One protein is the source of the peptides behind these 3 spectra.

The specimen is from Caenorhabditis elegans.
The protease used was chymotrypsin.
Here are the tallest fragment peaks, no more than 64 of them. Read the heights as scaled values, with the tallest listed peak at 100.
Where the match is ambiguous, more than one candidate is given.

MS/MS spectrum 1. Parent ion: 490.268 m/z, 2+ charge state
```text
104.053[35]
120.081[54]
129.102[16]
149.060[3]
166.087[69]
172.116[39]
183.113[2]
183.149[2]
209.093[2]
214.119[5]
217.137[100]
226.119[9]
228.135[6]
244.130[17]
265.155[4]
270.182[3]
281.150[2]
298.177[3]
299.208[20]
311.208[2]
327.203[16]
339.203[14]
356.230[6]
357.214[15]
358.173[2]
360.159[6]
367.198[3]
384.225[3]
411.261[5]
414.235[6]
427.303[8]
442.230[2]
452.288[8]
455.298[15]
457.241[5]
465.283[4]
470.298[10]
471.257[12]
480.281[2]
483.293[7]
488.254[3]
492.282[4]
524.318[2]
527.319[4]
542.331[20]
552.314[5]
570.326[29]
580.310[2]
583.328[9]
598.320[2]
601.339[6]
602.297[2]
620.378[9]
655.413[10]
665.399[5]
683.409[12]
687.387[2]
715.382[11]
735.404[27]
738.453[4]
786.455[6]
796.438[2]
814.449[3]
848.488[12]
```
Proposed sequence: MLDKLGGVF
Assignment confidence: 0.99
Could also be: none
Matched peaks:
* 166.09 = y1
* 265.16 = y2
* 492.28 = y5
* 620.38 = y6
* 735.40 = y7
* 848.49 = y8
* 360.16 = b3
* 488.25 = b4
* 601.34 = b5
* 715.38 = b7
* 814.45 = b8
* 583.33 = b5-H2O
* 796.44 = b8-H2O
* 217.14 = a2
* 687.39 = a7
* 786.46 = a8
* 214.12 = internal GGV
* 228.14 = internal LGG
* 244.13 = internal DK
* 299.21 = internal KLG
* 327.20 = internal LGGV
* 356.23 = internal KLGG
* 357.21 = internal LDK
* 414.24 = internal DKLG
* 470.30 = internal LDKL
* 104.05 = M immonium
* 120.08 = F immonium

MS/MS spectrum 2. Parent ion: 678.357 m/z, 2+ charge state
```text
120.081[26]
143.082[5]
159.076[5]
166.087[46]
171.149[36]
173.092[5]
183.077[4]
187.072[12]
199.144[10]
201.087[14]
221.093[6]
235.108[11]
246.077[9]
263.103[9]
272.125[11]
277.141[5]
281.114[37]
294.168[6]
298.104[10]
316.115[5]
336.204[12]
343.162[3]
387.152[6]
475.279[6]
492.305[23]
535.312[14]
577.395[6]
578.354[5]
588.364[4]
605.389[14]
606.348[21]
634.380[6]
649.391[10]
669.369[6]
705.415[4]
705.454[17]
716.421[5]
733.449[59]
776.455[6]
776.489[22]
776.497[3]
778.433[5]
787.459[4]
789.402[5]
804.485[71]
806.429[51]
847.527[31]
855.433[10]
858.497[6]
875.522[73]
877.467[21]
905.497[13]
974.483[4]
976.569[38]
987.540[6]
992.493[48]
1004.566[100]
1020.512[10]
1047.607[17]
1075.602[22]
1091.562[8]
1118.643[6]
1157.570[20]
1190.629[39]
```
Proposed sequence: VVHRIQAAEADF
Assignment confidence: 0.99
Could also be: none
Matched peaks:
* 166.09 = y1
* 281.11 = y2
* 1020.51 = y9
* 1157.57 = y10
* 199.14 = b2
* 336.20 = b3
* 492.31 = b4
* 605.39 = b5
* 733.45 = b6
* 804.49 = b7
* 875.52 = b8
* 1004.57 = b9
* 1075.60 = b10
* 1190.63 = b11
* 263.10 = y2-H2O
* 475.28 = b4-NH3
* 588.36 = b5-NH3
* 716.42 = b6-NH3
* 787.46 = b7-NH3
* 858.50 = b8-NH3
* 987.54 = b9-NH3
* 171.15 = a2
* 577.40 = a5
* 705.45 = a6
* 776.49 = a7
* 847.53 = a8
* 976.57 = a9
* 1047.61 = a10
* 143.08 = internal AA
* 159.08 = internal AD-CO
* 173.09 = internal AE-CO
* 183.08 = internal AE-H2O
* 187.07 = internal AD
* 201.09 = internal AE
* 272.13 = internal AAE
* 294.17 = internal HR
* 298.10 = internal EAD-H2O
* 316.12 = internal EAD
* 343.16 = internal AAEA
* 387.15 = internal AEAD
* 535.31 = internal HRIQ
* 120.08 = F immonium

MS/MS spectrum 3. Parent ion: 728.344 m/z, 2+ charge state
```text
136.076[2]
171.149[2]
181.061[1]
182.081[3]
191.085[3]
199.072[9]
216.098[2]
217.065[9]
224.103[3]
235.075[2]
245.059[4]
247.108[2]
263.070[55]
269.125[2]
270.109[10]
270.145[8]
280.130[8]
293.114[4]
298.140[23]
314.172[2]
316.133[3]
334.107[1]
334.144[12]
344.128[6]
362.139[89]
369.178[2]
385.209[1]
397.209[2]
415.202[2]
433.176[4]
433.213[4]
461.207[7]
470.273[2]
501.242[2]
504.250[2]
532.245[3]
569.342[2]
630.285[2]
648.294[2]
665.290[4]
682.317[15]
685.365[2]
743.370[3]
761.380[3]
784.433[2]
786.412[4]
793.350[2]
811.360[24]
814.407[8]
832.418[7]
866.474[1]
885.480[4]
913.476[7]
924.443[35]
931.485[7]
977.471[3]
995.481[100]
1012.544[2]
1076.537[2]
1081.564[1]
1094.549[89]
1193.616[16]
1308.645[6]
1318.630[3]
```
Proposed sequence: M[Oxidation]DVVAIERTNEY
Assignment confidence: 0.99
Could also be: none
Matched peaks:
* 182.08 = y1
* 682.32 = y5
* 811.36 = y6
* 924.44 = y7
* 995.48 = y8
* 1094.55 = y9
* 1193.62 = y10
* 1308.65 = y11
* 263.07 = b2
* 362.14 = b3
* 461.21 = b4
* 532.25 = b5
* 293.11 = y2-H2O
* 665.29 = y5-NH3
* 793.35 = y6-H2O
* 977.47 = y8-H2O
* 1076.54 = y9-H2O
* 199.07 = b2-CH4SO
* 245.06 = b2-H2O
* 298.14 = b3-CH4SO
* 344.13 = b3-H2O
* 397.21 = b4-CH4SO
* 866.47 = b8-CH4SO
* 1081.56 = b10-CH4SO
* 235.08 = a2
* 334.14 = a3
* 433.21 = a4
* 504.25 = a5
* 216.10 = internal TN
* 314.17 = internal DVV
* 385.21 = internal DVVA
* 470.27 = internal AIER
* 501.24 = internal ERTN
* 136.08 = Y immonium

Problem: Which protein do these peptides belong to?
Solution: Small ribosomal subunit protein eS4 (rps-4, Q9N3X2).

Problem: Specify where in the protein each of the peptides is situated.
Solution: MLDKLGGVF (18-26), MDVVAIERTNEY (86-97), VVHRIQAAEADF (109-120).

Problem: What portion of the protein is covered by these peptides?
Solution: Residue count: 33 covered of 259 total (13%).